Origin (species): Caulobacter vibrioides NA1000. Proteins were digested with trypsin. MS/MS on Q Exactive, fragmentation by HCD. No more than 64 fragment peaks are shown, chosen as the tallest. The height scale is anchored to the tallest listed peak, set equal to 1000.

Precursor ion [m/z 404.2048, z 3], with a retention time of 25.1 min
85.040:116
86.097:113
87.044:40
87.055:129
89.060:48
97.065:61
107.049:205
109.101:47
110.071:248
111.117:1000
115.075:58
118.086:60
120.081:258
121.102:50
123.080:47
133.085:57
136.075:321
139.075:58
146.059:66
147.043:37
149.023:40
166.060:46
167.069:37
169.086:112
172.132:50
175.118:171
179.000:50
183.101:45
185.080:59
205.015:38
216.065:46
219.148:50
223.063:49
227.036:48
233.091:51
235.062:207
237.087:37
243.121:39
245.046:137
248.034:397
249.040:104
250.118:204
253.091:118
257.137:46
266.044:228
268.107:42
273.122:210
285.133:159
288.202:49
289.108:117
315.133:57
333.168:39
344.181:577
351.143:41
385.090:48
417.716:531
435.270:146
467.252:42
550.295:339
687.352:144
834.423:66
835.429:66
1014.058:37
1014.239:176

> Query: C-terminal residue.
R = arginine.

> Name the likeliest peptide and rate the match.
NYVFHDFLR
Confidence: 99%

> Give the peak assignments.
imm. L/I = 86.097; a1 = 87.055; imm. H = 110.071; imm. F = 120.081; imm. Y = 136.075; y1 = 175.118; a2 = 250.118; int. HD = 253.091; int. FH-CO = 257.137; int. FH = 285.133; y2 = 288.202; y5++ = 344.181; y6++ = 417.716; y3 = 435.270; y7++ = 467.252; y4 = 550.295; y5 = 687.352; y6 = 834.423; y6 isotope = 835.429

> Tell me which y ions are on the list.
y1, y2, y3, y4, y5, y6 and y7.

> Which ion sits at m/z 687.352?
m/z 687.352: y5, the last 5 residues (HDFLR), charge 1+.